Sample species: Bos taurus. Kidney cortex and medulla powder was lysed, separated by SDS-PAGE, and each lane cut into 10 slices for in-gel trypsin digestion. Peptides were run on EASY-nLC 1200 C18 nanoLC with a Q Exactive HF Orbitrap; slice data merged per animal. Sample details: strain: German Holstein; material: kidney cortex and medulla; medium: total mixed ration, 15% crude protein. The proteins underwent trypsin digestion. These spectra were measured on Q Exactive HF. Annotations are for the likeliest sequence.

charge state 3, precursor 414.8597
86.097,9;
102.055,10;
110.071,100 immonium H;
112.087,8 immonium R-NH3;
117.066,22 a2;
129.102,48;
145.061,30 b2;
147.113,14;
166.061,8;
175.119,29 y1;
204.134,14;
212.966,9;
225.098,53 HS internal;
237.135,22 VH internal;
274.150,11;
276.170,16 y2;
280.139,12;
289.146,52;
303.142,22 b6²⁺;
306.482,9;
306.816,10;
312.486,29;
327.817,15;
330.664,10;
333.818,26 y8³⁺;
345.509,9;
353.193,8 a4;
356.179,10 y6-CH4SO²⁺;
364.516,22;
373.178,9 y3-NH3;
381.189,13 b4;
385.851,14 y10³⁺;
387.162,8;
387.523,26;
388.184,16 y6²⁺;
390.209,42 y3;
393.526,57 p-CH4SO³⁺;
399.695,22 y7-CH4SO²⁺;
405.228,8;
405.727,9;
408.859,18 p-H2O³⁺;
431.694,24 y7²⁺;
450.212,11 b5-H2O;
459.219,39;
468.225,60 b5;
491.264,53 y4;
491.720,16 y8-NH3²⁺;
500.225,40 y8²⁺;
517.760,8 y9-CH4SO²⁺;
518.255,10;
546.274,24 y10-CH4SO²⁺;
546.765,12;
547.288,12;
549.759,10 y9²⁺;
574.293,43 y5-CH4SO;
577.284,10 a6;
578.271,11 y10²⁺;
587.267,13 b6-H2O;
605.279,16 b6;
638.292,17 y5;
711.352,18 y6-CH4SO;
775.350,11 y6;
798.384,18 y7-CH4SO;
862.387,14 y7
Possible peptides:
#1 SGVHSHM(ox)TNTR [99%]
Theoretical neutral mass: 1241.5571 Da | Precursor error: +0.1 ppm | Matched intensity: 70% | Backbone bonds with an ion: 10 of 10 | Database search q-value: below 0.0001 | Protein match: 5-oxoprolinase (OPLAH, Q75WB5)